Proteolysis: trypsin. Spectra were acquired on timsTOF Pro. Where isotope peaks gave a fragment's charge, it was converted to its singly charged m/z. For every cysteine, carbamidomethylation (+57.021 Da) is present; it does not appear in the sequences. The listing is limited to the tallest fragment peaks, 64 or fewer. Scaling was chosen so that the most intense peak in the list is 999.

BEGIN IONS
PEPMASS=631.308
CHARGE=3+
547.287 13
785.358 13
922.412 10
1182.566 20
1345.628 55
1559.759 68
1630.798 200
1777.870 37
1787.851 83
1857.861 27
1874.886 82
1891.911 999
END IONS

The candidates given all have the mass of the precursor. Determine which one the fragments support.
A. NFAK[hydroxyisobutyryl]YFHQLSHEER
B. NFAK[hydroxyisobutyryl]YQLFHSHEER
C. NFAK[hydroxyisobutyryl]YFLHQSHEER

The answer is NFAK[hydroxyisobutyryl]YFLHQSHEER, option C. Matched b and y ions by option: 6 for A, 6 for B and 8 for C.

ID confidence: strong, 90%
Explained peaks: 785.358 -> y(6); 922.412 -> y(7); 1182.566 -> y(9); 1345.628 -> y(10); 1559.759 -> y(11); 1630.798 -> y(12); 1777.870 -> y(13); 547.287 -> b(4); 1891.911 -> parent